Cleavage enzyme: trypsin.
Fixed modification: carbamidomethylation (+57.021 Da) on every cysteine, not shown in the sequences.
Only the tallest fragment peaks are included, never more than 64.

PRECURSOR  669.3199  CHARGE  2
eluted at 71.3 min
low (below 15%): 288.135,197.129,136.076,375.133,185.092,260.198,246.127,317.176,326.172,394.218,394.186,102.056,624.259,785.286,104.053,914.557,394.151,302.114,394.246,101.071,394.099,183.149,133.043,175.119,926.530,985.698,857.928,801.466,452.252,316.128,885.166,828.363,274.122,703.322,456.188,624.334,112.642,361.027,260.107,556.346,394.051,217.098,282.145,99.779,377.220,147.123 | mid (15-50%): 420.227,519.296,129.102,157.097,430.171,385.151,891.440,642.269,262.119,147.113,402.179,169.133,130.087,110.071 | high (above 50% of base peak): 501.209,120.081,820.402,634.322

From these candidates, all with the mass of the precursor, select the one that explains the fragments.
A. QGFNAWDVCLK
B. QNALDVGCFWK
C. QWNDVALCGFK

A, which is QGFNAWDVCLK. Totals of matched b and y ions: 7 for A, 1 for B and 1 for C.

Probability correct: 99%
Peaks accounted for: 101.071 -> a1, 120.081 -> immonium F, 129.102 -> y1-H2O, 130.087 -> y1-NH3, 133.043 -> immonium C(cam), 147.113 -> y1, 246.127 -> int. CL-CO, 260.107 -> int. VC, 260.198 -> y2, 262.119 -> int. FN, 274.122 -> int. CL, 302.114 -> int. WD, 316.128 -> b3-NH3, 375.133 -> int. DVC, 420.227 -> y3, 430.171 -> b4-NH3, 501.209 -> b5-NH3, 519.296 -> y4, 634.322 -> y5, 820.402 -> y6, 891.440 -> y7